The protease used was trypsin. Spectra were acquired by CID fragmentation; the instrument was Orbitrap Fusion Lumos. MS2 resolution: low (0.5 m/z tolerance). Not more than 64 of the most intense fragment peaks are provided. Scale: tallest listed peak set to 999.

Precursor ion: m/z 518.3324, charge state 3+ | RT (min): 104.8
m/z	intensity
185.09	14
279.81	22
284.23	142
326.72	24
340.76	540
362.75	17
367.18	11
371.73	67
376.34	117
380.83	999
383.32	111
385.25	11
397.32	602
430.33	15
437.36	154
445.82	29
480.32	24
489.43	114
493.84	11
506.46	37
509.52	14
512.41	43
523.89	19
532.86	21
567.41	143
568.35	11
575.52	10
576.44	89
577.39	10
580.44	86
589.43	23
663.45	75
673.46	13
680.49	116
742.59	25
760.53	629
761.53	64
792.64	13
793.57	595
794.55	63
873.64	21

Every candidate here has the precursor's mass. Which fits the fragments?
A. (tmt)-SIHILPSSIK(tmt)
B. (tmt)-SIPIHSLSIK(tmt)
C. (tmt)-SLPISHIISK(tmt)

The answer is A. Matches among the b and y ions: 19 for A, 6 for B and 5 for C.

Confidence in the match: confident
Peaks accounted for: 380.83 y5++, 760.53 y5, 397.32 b5++, 793.57 b5, 340.76 b4++, 437.36 y6++, 567.41 b3, 284.23 b3++, 376.34 y1, 680.49 b4, 489.43 y2, 576.44 y3, 580.44 b9-H2O++, 663.45 y4, 761.53 y5 isotope, 794.55 b5 isotope, 512.41 precursor-H2O+++, 445.82 b6++, 742.59 y5-H2O, 480.32 b7-H2O++, 589.43 b9++, 532.86 b8++, 873.64 y6, 430.33 b2, 568.35 b3 isotope, 577.39 y3 isotope